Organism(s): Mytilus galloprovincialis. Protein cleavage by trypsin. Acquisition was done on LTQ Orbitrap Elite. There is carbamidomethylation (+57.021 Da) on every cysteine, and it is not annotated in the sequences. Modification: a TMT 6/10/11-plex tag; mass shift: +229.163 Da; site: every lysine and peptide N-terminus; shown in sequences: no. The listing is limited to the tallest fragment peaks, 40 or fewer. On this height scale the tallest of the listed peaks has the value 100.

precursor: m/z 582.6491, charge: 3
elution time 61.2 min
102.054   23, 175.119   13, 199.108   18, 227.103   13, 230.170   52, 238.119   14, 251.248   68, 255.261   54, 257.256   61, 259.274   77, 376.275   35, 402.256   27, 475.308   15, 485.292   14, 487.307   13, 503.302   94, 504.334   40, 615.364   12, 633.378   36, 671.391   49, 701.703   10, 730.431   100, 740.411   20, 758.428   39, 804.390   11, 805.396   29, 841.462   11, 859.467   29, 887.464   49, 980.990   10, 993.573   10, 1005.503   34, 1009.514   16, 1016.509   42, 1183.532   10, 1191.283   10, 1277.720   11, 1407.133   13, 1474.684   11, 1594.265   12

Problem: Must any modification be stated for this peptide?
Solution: Nope.

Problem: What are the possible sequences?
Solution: ATTPASEEPEQK
Match confidence: 99%

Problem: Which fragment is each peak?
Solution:
imm E: 102.054
int. TP: 199.108
int. EP: 227.103
intact tag: 230.170
y1+: 376.275
b2+: 402.256
a3+: 475.308
b3-H2O+: 485.292
y2-NH3+: 487.307
b3+: 503.302
y2+: 504.334
y3-H2O+: 615.364
y3+: 633.378
b5+: 671.391
y4+: 730.431
b6-H2O+: 740.411
b6+: 758.428
y5-H2O+: 841.462
y5+: 859.467
b7+: 887.464
b8+: 1016.509

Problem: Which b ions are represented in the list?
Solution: b2, b3, b5, b6, b7 and b8.

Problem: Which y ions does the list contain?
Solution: y1, y2, y3, y4 and y5.

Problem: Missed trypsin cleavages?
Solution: No missed sites.

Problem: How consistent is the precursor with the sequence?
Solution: m/z (calc) = 582.6489; error = +0.3 ppm.